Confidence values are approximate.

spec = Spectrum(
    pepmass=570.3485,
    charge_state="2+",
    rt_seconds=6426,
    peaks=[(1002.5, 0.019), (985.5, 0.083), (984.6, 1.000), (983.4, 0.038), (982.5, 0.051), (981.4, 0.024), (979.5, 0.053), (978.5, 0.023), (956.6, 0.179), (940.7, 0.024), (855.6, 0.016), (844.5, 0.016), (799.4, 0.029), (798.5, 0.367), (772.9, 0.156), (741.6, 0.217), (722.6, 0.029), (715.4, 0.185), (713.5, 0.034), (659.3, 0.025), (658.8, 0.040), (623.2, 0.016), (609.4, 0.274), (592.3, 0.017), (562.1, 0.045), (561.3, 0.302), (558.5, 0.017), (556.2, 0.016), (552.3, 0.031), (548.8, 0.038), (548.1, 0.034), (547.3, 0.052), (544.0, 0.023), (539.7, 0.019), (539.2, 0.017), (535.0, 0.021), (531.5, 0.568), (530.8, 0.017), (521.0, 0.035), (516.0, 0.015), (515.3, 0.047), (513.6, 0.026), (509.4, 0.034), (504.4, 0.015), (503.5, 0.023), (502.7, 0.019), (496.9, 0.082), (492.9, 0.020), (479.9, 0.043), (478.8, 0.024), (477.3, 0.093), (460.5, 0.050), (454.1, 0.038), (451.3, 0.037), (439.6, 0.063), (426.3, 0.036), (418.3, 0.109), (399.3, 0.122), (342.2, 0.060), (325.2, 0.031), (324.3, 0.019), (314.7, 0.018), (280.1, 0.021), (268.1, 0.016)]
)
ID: [+304.2071]-LIPLGWH
How sure: strong
Mods: a TMTpro tag on the N-terminus | Monoisotopic mass: 1138.6824 Da | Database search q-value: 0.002 | From protein: Retinoschisin (Rs1, Q9Z1L4) | Species: Mus musculus | Specificity: one end was not made by the enzyme | Residues whose order the peaks leave open: P3-L4
Peak labels:
342.2 y2+
399.3 y3+
609.4 y5+
418.3 b1+
531.5 b2+
741.6 b4+
798.5 b5+
984.6 b6+
325.2 y2-NH3+
503.5 a2+
713.5 a4+
956.6 a6+
561.3 prec-H2O++
799.4 b5+ isotope
985.5 b6+ isotope

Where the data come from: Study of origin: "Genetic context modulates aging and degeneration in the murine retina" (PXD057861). Taxonomy: Mus musculus. Conditions of this sample: material: retina; mixed conditions: nine mouse strains at 4, 12 and 18 months, both sexes, plus pooled carrier channel. The digest was prepared with trypsin. Instrument = Orbitrap Eclipse; fragmentation = CID. Fragment masses are of low resolution, good to about 0.5 m/z.